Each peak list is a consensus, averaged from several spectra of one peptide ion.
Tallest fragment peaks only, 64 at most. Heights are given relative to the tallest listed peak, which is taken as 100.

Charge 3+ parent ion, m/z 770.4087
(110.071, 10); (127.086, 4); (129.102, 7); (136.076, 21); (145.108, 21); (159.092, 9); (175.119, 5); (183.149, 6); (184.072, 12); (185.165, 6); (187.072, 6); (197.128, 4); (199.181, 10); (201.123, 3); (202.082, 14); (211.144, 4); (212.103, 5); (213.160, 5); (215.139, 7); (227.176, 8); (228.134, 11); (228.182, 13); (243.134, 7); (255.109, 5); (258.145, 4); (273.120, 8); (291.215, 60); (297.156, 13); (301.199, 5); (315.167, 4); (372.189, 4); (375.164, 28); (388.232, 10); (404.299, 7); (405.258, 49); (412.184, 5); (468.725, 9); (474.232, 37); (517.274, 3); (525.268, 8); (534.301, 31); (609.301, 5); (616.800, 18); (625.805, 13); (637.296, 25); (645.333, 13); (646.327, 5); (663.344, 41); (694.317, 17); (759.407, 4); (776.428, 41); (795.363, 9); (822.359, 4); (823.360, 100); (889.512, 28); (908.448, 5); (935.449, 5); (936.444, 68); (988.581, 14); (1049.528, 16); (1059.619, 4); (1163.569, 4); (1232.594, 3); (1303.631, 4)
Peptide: [iTRAQ4plex]-DDVYGEIINSAVILEENK[iTRAQ4plex] 99%
Molecular formula: C96[13C]6H165N23[15N]2O35; Calculated monoisotopic mass: 2308.2042 Da; Explained intensity: 85%; Residues whose order the peaks leave open: D1-D2
Peak labels:
136.076 → imm(Y)
145.108 → cleaved tag
184.072 → NS-H2O internal
185.165 → VI-CO internal
187.072 → GE internal
199.181 → II-CO internal
202.082 → NS internal
213.160 → VI internal
215.139 → EI-CO internal
227.176 → II internal
228.134 → IN internal
243.134 → EI internal
255.109 → NSA-H2O internal
258.145 → SAV internal
273.120 → NSA internal
291.215 → y1
297.156 → INS-H2O internal
315.167 → INS internal
372.189 → NSAV internal
375.164 → b2
388.232 → y2-NH3
405.258 → y2
474.232 → b3
517.274 → y3-NH3
534.301 → y3
609.301 → a4
637.296 → b4
645.333 → y4-H2O
646.327 → y4-H2O isotope
663.344 → y4
694.317 → b5
759.407 → y5-NH3
776.428 → y5
795.363 → a6
823.360 → b6
889.512 → y6
908.448 → a7
936.444 → b7
988.581 → y7
1049.528 → b8
1059.619 → y8
1163.569 → b9
1232.594 → b10-H2O
1303.631 → b11-H2O

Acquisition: Derived from Plasmodium falciparum. The technique used to fragment the peptides was HCD.